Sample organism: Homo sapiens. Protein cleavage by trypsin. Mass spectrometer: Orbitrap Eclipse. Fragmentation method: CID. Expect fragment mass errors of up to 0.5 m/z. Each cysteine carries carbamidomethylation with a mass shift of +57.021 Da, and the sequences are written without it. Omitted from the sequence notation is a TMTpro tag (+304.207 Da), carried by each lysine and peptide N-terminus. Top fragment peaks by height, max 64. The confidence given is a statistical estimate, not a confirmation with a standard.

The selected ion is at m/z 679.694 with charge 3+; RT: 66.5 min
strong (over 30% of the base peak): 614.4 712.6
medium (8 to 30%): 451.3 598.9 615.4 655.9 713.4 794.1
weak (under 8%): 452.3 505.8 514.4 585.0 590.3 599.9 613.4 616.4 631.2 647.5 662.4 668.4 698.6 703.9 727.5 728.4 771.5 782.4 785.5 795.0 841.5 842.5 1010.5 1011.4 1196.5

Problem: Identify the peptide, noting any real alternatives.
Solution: GGSFENNWNIYK (99%)

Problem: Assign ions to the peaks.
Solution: 451.3 y(1), 452.3 y(1) 13C, 598.9 b(8)^2, 614.4 y(2), 615.4 y(2) 13C, 655.9 b(9)^2, 712.6 b(10)^2, 727.5 y(3), 728.4 y(3) 13C, 782.4 b(5), 794.1 b(11)^2, 841.5 y(4), 842.5 y(4) 13C, 1010.5 b(7), 1011.4 b(7) 13C

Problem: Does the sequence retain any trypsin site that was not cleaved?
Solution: None were missed.

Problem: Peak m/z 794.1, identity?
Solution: m/z 794.1 = b(11)^2; the first 11 residues (GGSFENNWNIY), charge 2+.

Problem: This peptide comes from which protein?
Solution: ATP-dependent 6-phosphofructokinase, liver type (PFKL, P17858), residues 375 to 386.